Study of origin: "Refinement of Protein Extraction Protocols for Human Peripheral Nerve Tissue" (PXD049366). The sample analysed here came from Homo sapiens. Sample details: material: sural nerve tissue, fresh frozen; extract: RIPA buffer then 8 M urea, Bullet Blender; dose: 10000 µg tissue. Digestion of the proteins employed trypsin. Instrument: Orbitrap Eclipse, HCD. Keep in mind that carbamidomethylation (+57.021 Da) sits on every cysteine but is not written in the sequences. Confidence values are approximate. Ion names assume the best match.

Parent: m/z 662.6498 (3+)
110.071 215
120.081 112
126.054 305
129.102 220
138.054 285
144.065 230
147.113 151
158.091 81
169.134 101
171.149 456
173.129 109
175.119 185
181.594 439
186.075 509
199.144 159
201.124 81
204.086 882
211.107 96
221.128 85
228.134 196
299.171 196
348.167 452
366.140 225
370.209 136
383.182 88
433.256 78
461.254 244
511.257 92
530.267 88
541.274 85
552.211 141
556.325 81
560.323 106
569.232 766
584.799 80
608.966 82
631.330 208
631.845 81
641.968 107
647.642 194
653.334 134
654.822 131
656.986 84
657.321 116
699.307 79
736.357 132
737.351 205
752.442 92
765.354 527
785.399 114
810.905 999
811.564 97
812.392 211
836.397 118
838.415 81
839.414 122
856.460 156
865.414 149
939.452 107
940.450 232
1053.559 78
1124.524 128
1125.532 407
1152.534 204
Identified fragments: 110.07 -> Imm-H, 138.05 -> oxonium HexNAc fragment, 144.07 -> oxonium HexNAc fragment, 186.08 -> oxonium HexNAc-H2O, 204.09 -> oxonium HexNAc, 211.11 -> b2-NH3, 228.13 -> b2, 299.17 -> b3, 366.14 -> oxonium HexHexNAc, 370.21 -> b4, 383.18 -> y7++, 552.21 -> y5-NH3, 569.23 -> y5, 765.35 -> y7, 810.91 -> Y0++, 836.40 -> y8, 856.46 -> b10, 1152.53 -> y12
Proposed peptide: VQAAVGTSAAPVPSDNH with O-linked sugar of composition HexNAc1Hex1 (+365.132 Da) (unlocalised) (fairly high, 90%)
Neutral mass: 1984.928 Da